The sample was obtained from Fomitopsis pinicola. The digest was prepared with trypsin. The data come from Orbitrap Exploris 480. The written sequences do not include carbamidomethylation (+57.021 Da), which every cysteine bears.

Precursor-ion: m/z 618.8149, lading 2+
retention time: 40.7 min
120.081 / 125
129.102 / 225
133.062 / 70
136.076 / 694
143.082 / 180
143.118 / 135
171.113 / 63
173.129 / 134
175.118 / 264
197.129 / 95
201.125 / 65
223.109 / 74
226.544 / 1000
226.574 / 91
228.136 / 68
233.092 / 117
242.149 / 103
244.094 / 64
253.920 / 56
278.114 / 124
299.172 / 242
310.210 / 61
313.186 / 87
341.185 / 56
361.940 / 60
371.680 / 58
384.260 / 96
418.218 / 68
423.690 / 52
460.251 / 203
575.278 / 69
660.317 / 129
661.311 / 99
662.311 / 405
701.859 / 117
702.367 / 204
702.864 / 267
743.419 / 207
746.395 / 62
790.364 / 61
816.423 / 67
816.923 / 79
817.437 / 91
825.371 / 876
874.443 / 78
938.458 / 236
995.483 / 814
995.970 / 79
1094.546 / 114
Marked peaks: 175.118 y1 +R; 460.251 y4 +AVD; 575.278 y5 +D; 662.311 y6 +S; 825.371 y7 +Y; 938.458 y8 +I; 995.483 y9 +G; 1094.546 y10 +V; 143.082 b2 +AA; 242.149 b3 +V; 299.172 b4 +G; 143.118 internal AV-CO; 171.113 internal AV; 228.136 internal AVG; 136.076 Y immonium
Plausible peptides: {"AAVGIYSDAVDR": "99%"}
Modifications: none
Theoretical neutral mass: 1235.6146 Da
Share of listed intensity explained: 51%
Protein: aldehyde dehydrogenase (NAD(+)) (FOMPIDRAFT_1037244, S8E0X2)
Measured neutral mass: 1235.615 Da